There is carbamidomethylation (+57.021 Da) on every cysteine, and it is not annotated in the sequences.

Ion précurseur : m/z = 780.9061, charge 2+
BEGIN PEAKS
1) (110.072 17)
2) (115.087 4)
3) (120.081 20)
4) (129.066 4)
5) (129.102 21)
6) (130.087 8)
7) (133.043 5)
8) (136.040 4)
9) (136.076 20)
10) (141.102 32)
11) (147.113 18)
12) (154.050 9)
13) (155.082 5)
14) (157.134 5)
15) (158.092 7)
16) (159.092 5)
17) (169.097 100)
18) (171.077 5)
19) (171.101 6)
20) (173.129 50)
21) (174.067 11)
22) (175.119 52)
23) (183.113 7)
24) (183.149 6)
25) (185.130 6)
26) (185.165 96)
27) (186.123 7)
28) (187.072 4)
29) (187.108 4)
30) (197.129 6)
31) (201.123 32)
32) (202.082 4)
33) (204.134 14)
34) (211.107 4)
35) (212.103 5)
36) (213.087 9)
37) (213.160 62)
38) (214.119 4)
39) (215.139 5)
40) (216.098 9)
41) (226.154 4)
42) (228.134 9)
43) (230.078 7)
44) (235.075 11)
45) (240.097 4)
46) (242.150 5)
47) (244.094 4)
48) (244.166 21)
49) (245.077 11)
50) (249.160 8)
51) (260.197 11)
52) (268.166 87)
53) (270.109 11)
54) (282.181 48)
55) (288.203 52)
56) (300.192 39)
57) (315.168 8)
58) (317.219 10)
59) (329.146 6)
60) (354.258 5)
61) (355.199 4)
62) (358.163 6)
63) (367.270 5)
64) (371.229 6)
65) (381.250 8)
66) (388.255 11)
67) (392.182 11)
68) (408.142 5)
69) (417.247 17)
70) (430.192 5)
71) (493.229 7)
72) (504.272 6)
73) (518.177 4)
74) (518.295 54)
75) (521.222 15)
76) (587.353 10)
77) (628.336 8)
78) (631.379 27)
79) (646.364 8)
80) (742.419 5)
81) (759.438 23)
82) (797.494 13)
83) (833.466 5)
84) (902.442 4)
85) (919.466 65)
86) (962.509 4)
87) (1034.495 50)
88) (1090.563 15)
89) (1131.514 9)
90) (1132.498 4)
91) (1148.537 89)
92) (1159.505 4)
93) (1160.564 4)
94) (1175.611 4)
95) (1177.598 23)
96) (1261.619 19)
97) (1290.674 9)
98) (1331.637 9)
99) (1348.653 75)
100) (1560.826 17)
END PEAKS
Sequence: VLSLNDCQITEIR (99%)
Modifications: only the fixed ones
Elemental formula: C65H113N19O23S
Calculated monoisotopic mass: 1559.7977 Da
Share of listed intensity explained: 55%
Bonds covered: 11 of 12
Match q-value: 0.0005
From protein: Tubulin-specific chaperone E (SFRICE_030776, A0A2H1WCF3)
Location: 310-322
Species: Spodoptera frugiperda
Precursor neutral mass: 1559.798 Da
Stretches of unproven order: V1-L2
Marked peaks: 133.043 is imm. C(cam), 158.092 is y1-NH3, 173.129 is int LS-CO, 175.119 is y1, 183.113 is int LS-H2O, 185.165 is a2, 197.129 is int IT-H2O, 201.123 is int LS, 202.082 is int ND-CO, 213.160 is b2, 215.139 is int IT, 228.134 is int LN, 230.078 is int ND, 242.150 is int QI, 282.181 is b3-H2O, 288.203 is y2, 300.192 is b3, 315.168 is int SLN, 417.247 is y3, 430.192 is int SLND, 518.295 is y4, 631.379 is y5, 759.438 is y6, 902.442 is y7-NH3, 919.466 is y7, 1034.495 is y8, 1131.514 is y9-NH3, 1148.537 is y9, 1261.619 is y10, 1331.637 is y11-NH3, 1348.653 is y11

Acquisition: The study's record names Spodoptera frugiperda and Trichoplusia ni. Conditions of this sample: strain: Sf21; material: cells; extract: tryptic peptides, high pH reversed-phase prefractionated; method: MaxQuant Andromeda peak list, HCD FTMS. The protease used was trypsin. These are deconvoluted peaks, so an ion of higher charge, the precursor included, can appear at its 1+ m/z.